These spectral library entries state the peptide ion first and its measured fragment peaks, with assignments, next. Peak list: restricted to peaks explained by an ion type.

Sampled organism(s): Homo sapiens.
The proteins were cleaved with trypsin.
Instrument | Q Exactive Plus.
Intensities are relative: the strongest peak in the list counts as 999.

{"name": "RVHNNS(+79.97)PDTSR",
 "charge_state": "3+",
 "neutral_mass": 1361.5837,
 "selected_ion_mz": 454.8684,
 "x": [175.119, 197.121, 228.181, 254.143, 256.178, 262.152, 288.143, 302.157, 302.651, 322.652, 345.675, 363.199, 365.240, 393.236, 422.213, 478.225, 507.272, 557.271, 575.278, 604.292, 621.323, 644.299, 758.340],
 "intensity": [83, 224, 70, 291, 60, 73, 303, 86, 90, 100, 522, 562, 78, 474, 99, 375, 111, 62, 999, 113, 294, 217, 117],
 "ann": ["y1", "b3++", "a2", "b4++", "b2", "y2", "y5++", "b5-H2O++", "b5-NH3++", "y6-H3PO4++", "b6-H3PO4++", "y3", "a3", "b3", "precursor-H3PO4+++", "y4", "b4", "y5-H2O", "y5", "b5-NH3", "b5", "y6-H3PO4", "y7-H3PO4"]}
Reliability: almost certain, 99%